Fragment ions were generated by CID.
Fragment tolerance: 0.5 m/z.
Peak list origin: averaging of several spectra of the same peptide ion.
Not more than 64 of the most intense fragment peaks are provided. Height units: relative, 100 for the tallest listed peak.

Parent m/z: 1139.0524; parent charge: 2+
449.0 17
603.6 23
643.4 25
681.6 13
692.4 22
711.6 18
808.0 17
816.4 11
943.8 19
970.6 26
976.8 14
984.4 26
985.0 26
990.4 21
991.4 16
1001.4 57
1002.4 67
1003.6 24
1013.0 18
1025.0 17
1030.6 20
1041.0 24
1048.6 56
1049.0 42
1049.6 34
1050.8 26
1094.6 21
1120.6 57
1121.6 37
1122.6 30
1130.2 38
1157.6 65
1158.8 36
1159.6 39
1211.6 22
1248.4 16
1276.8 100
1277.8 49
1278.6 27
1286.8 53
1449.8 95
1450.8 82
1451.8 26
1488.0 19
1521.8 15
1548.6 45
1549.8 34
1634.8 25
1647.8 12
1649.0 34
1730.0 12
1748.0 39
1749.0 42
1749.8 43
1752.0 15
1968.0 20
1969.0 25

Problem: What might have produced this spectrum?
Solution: VESGAWVVYERPNFIGYQY
Reliability: 99%

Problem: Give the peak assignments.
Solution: {"y5": 643.4, "b7-H2O": 711.6, "y8-NH3 or b17 2+": 984.4, "y8": 1001.4, "y17 2+": 1025.0, "b18 2+": 1048.6, "b10": 1120.6, "b10 isotope": 1121.6, "p-H2O 2+": 1130.2, "y9": 1157.6, "b11": 1276.8, "b11 isotope": 1277.8, "y10": 1286.8, "y11": 1449.8, "y11 isotope": 1450.8, "b13": 1488.0, "y12": 1548.6, "b14": 1634.8, "y13": 1647.8, "b15-H2O": 1730.0, "b15": 1748.0, "b15 isotope": 1749.0, "b17": 1968.0, "b17 isotope": 1969.0}